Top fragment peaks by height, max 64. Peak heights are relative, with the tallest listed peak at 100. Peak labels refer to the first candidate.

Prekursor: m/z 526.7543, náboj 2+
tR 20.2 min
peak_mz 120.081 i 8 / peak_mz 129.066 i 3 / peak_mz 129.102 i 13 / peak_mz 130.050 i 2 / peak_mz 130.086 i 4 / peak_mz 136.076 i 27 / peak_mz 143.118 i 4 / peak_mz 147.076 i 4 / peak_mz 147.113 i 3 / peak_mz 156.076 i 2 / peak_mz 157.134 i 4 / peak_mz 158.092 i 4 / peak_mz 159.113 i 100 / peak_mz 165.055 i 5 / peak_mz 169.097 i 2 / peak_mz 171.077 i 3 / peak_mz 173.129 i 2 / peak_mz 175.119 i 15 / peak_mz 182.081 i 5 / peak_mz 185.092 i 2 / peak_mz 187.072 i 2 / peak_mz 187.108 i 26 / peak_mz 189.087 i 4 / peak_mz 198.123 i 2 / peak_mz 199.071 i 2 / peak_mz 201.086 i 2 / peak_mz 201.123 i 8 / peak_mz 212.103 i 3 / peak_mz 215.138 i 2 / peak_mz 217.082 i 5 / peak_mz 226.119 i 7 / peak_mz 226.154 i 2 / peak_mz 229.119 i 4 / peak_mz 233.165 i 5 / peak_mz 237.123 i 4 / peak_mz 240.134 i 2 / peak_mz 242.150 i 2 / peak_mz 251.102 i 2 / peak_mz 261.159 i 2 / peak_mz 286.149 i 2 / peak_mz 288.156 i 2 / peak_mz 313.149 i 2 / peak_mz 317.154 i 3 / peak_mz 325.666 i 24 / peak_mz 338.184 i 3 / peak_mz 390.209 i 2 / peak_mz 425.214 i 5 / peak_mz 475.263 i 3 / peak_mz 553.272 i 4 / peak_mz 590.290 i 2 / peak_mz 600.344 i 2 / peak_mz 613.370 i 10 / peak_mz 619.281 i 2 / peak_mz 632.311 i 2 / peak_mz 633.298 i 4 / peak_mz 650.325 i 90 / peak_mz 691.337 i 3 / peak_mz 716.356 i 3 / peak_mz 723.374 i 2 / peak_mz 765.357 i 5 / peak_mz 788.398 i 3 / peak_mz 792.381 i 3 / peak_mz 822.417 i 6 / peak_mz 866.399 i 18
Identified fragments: 136.076: imm. Y, 158.092: y1-NH3, 159.113: a2, 169.097: b2-H2O, 173.129: VT-CO internal, 175.119: y1, 187.108: b2, 189.087: TD-CO internal, 198.123: PQ-CO internal, 199.071: TD-H2O internal, 201.123: VT internal, 217.082: TD internal, 226.119: PQ internal, 251.102: SY internal, 288.156: b3, 313.149: PQS internal, 317.154: y5-NH3++, 325.666: y5++, 338.184: y2, 425.214: y3, 553.272: y4, 632.311: y5-H2O, 633.298: y5-NH3, 650.325: y5, 765.357: y6, 866.399: y7
Candidates, best first: {"SVTDPQSYR": "99%"}
PTMs: none
Chemical formula: C44H69N13O17
Error: +0.6 ppm
Matched intensity: 73%
Bond coverage: 7 of 8
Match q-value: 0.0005
From protein: Mitochondrial 2-oxodicarboxylate carrier (Slc25a21, Q8BZ09)

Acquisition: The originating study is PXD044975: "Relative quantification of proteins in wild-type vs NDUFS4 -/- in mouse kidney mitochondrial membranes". The analysed material came from Mus musculus. Conditions of this sample: material: kidney mitochondrial membranes; genotype: Ndufs4 knockout (-/-); health: Leigh syndrome model; time: age 4-5 weeks. The protease here was trypsin. Data were collected with HCD fragmentation on Q Exactive HF.